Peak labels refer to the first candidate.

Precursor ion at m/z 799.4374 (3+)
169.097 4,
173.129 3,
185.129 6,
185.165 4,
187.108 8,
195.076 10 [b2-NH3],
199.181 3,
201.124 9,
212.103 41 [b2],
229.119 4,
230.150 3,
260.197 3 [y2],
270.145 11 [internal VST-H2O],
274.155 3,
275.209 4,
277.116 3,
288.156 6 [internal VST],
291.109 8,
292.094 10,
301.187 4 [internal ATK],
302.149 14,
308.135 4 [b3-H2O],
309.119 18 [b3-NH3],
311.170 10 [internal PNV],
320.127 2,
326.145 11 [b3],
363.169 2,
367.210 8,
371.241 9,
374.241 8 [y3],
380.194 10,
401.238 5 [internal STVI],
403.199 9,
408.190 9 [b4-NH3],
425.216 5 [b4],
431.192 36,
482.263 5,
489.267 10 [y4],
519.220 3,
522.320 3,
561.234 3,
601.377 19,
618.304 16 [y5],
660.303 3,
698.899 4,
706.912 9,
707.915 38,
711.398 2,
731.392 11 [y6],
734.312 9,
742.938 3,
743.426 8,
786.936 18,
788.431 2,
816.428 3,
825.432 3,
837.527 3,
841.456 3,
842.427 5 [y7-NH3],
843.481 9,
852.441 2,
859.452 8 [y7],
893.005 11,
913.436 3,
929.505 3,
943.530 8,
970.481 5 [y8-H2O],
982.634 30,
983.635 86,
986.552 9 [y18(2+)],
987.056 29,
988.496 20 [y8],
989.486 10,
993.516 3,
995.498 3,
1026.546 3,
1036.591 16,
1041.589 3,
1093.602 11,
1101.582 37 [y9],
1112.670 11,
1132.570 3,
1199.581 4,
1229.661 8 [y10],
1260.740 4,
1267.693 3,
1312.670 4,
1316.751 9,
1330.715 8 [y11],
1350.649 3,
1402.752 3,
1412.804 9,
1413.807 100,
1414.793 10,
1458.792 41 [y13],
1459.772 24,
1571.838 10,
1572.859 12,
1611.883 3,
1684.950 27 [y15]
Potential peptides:
1. NPNVSTVILGATKIEQIEDNLK (0.99)
Molecular formula: C104H178N28O36
Theoretical neutral mass: 2395.2959 Da
Error: -2.3 ppm
Intensity explained: 32%
Taxon: Sordaria macrospora
Order not fixed by the main ion series: N1-P2, S5-V7, G10-A11, L21-K22

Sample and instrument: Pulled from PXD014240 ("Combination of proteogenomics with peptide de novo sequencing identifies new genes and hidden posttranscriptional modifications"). The sample analysed here came from Sordaria macrospora. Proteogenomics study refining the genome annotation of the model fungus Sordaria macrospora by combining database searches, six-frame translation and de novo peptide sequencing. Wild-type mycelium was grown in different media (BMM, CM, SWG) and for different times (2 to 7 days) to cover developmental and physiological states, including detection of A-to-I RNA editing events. Sample details: strain: R19027 (wild type); genotype: wild type; genome: PRJNA391581; material: mycelium; time: 7 days; medium: BMM liquid medium; method: trypsin digestion, pH 8. The digest was prepared with trypsin.